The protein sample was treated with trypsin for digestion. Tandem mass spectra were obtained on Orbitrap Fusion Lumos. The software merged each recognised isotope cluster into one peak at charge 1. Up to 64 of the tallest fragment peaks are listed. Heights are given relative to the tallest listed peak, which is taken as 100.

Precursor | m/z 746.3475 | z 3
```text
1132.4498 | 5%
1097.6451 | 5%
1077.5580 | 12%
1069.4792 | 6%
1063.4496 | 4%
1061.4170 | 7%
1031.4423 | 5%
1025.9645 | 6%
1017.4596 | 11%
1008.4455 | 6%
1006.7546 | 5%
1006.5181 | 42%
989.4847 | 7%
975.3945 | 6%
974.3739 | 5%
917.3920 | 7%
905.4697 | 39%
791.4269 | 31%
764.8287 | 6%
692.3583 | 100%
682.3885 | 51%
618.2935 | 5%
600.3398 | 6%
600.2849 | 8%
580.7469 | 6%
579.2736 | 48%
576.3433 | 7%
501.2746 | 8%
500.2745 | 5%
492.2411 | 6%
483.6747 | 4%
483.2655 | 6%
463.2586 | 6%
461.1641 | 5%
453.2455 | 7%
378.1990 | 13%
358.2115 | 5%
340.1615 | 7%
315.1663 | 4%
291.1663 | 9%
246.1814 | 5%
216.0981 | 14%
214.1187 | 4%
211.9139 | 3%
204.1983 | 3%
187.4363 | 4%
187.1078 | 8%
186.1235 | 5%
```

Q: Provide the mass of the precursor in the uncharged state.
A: First m/z − 1.00728, then × 3: 2236.021 Da.

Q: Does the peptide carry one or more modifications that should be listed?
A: No modifications to list.

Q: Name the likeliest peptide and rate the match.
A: VSSGNDKNDNEATNVLSNSGSK, very high

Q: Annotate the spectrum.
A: 291.1663 is y3+, 378.1990 is y4+, 492.2411 is y5+, 579.2736 is y6+, 692.3583 is y7+, 791.4269 is y8+, 905.4697 is y9+, 1006.5181 is y10+, 1077.5580 is y11+, 1025.9645 is y20++, 1069.4792 is y21++, 187.1078 is b2+, 917.3920 is b9+, 1031.4423 is b10+, 580.7469 is b11++, 989.4847 is y10-NH3+, 1017.4596 is y20-NH3++, 764.8287 is b15-NH3++, 186.1235 is internal NV-CO, 214.1187 is internal NV, 216.0981 is internal TN, 315.1663 is internal TNV

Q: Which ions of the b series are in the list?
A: b2, b9, b10 and b11.

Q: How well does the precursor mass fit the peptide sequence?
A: Against the calculated m/z of 746.3474, the error is +0.1 ppm.

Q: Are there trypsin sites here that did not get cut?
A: Total missed: 1 (after K7).

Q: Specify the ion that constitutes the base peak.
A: What appears at m/z 692.3583 is y7+, namely the last 7 residues (LSNSGSK), charge 1+.